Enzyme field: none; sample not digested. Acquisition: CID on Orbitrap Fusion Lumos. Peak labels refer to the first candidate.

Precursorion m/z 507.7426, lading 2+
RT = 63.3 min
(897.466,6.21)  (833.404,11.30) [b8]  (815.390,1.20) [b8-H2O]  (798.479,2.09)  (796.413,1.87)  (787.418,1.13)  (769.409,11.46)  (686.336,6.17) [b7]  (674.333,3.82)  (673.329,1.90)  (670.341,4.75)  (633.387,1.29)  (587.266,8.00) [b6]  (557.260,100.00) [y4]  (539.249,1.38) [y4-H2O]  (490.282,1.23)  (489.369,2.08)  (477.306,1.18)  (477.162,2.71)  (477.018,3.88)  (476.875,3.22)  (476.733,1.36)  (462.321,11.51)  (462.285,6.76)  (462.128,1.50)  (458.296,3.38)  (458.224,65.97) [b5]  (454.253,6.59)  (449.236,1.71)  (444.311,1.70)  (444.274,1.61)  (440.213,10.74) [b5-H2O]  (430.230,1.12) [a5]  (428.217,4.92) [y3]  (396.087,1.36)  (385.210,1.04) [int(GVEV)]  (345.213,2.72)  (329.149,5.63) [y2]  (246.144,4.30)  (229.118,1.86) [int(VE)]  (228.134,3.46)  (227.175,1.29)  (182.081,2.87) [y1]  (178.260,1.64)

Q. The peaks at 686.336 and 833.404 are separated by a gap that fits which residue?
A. The residue mass of phenylalanine (F) is 147.068, which matches the gap of 147.068.

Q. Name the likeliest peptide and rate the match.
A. ATEGVEVFY
Confidence in the match: high

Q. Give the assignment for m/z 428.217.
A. The peak at m/z 428.217 belongs to y3, i.e. the last 3 residues (VFY), charge 1+.